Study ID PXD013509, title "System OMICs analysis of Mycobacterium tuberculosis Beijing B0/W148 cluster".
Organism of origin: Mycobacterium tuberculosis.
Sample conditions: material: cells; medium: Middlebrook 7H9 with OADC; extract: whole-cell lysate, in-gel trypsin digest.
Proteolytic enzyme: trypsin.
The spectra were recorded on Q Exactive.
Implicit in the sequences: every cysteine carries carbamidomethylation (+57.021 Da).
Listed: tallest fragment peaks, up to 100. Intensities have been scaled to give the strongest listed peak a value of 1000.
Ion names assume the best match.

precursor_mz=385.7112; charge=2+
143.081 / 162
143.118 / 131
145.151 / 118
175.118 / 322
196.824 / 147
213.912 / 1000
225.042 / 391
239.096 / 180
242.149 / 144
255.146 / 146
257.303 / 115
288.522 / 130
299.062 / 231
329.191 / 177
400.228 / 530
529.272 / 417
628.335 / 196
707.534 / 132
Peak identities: 175.118 (y1 +R), 329.191 (y3 +GP), 400.228 (y4 +A), 529.272 (y5 +E), 628.335 (y6 +V), 143.081 (b2 +AA), 242.149 (b3 +V), 255.146 (y2-NH3)
Likeliest peptide: AAVEAGPR
Match probability: 0.99
Precursor mass error: -0.5 ppm | Share of listed intensity explained: 45% | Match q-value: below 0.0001 | Precursor neutral mass: 769.408 Da